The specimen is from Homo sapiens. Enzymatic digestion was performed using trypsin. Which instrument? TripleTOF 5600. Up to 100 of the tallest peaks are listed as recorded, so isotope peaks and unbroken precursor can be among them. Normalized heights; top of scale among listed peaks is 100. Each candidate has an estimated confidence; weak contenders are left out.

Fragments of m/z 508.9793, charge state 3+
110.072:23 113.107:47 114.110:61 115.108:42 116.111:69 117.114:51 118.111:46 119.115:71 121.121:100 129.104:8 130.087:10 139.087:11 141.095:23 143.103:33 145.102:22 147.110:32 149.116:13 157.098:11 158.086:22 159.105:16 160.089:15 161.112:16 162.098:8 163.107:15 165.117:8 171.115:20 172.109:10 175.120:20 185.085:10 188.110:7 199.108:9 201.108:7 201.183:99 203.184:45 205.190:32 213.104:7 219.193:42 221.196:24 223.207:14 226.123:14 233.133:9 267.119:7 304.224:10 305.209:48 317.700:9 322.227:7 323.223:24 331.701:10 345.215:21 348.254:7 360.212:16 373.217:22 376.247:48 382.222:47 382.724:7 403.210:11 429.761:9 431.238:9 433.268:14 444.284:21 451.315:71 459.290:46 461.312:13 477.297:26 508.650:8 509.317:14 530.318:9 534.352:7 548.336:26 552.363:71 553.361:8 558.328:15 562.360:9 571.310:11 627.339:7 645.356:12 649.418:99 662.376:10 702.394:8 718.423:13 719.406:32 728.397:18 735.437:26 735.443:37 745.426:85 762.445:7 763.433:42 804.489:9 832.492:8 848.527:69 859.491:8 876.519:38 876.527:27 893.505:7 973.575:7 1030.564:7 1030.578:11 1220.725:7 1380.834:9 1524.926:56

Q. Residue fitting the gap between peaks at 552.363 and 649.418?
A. The difference is 97.055, which corresponds to proline (P), residue mass 97.053.

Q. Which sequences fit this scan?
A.
  [iTRAQ8plex]-RNSTIPTK[iTRAQ8plex], probability 99%

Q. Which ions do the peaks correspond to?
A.
reporter ion 121.121
y3 649.418
b4-H2O 745.426
y2 552.363
reporter ion 119.115
y1 451.315
a5 848.527
reporter ion 116.111
reporter ion 114.110
parent 1524.926
reporter ion 117.114
cleaved tag 305.209
b4++ 382.222
reporter ion 113.107
reporter ion 118.111
b4 763.433
reporter ion 115.108
b5 876.519
a4 735.437
b4-H2O++ 373.217
b2-NH3 558.328
b1 461.312
b3-NH3 645.356
b3 662.376
b3++ 331.701
b5-H2O++ 429.761
b5-NH3 859.491
y2-H2O 534.352
b4++ 13C 382.724
b6 973.575

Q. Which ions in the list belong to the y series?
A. y1, y2 and y3.

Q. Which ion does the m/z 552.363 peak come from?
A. The annotation at m/z 552.363 is y2, which stands for the last 2 residues (TK), charge 1+.